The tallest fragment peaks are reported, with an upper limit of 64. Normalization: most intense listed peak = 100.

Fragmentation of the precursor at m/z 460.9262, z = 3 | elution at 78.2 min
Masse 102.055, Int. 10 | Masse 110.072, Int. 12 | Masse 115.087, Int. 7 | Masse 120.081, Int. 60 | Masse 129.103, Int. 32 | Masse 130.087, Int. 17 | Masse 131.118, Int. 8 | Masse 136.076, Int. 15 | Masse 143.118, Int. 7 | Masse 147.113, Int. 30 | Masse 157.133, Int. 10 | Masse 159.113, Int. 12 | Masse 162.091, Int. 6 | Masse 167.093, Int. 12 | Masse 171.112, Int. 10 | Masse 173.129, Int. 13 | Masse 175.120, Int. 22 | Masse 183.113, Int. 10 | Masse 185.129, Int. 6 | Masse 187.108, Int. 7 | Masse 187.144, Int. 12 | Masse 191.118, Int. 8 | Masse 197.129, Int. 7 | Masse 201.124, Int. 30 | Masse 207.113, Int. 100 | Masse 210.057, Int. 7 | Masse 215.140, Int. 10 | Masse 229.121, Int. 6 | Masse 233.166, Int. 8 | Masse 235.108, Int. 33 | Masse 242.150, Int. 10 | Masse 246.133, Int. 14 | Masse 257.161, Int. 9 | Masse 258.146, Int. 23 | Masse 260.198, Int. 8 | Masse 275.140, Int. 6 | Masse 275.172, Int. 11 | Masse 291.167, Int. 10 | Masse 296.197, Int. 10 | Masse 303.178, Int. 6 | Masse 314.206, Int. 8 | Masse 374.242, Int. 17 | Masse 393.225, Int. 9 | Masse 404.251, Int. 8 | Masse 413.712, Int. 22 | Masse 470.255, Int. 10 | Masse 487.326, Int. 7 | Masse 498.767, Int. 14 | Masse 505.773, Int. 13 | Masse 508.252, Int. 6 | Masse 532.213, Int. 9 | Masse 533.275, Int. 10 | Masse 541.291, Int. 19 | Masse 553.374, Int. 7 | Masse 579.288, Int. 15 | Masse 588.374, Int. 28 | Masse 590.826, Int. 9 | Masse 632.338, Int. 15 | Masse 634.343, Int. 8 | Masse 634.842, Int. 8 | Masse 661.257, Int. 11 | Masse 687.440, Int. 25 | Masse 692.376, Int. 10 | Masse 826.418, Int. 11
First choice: ISVAALH[+57.0215]VTEGAR
Est. probability: 90%
Formula: C59H101N19O19 | Bond coverage: 9 of 12 | Measured neutral mass: 1379.757 Da | Order taken from the database: V8-E10, G11-A12
Assignments: 175.12 = y1, 303.18 = y3, 632.34 = y6, 826.42 = y7, 413.71 = y7(2+), 470.26 = y8(2+), 505.77 = y9(2+), 541.29 = y10(2+), 590.83 = y11(2+), 634.34 = y12(2+), 201.12 = b2, 183.11 = b2-H2O, 173.13 = a2, 242.15 = internal-VAA, 258.15 = internal-SVA, 102.06 = E immonium, 110.07 = H immonium, 634.84 = y12(2+) M+1

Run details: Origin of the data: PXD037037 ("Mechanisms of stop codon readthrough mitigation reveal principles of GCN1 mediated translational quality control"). Species listed for the study: Caenorhabditis elegans and Homo sapiens. The protease used was trypsin. Tandem mass spectra were obtained on Q Exactive HF by means of HCD fragmentation.